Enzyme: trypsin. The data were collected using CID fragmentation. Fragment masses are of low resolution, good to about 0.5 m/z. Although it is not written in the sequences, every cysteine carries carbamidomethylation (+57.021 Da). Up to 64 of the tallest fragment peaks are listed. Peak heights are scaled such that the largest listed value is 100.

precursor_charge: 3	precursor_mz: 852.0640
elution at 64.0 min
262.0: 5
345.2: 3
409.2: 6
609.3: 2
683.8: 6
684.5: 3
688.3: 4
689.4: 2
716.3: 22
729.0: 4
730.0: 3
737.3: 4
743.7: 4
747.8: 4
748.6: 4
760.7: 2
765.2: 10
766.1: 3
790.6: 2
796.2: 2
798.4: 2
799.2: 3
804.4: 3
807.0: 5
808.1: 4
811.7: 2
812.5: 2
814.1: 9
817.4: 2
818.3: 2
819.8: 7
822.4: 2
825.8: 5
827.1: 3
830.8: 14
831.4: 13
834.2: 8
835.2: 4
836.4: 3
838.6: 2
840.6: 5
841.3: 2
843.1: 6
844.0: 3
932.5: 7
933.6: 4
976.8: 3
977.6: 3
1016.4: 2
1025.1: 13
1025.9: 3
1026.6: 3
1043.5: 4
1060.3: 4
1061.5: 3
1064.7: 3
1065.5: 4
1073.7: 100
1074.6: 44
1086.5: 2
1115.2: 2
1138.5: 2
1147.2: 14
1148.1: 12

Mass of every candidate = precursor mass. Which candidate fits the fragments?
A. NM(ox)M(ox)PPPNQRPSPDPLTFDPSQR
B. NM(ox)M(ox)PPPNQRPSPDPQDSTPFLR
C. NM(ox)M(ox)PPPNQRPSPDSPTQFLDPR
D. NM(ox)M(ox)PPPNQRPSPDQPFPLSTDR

The answer is D, NM(ox)M(ox)PPPNQRPSPDQPFPLSTDR.

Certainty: 0.99
Marked peaks: 688.3 = y6, 932.5 = y8, 1060.3 = y9, 807.0 = y14 2+, 1025.1 = y18 2+, 1073.7 = y19 2+, 716.3 = y19 3+, 1147.2 = y20 2+, 765.2 = y20 3+, 262.0 = b2, 814.1 = b7, 747.8 = b13 2+, 811.7 = b14 2+, 817.4 = y7-H2O, 818.3 = y7-NH3, 796.2 = b7-H2O, 689.4 = y6 M+1, 933.6 = y8 M+1, 1061.5 = y9 M+1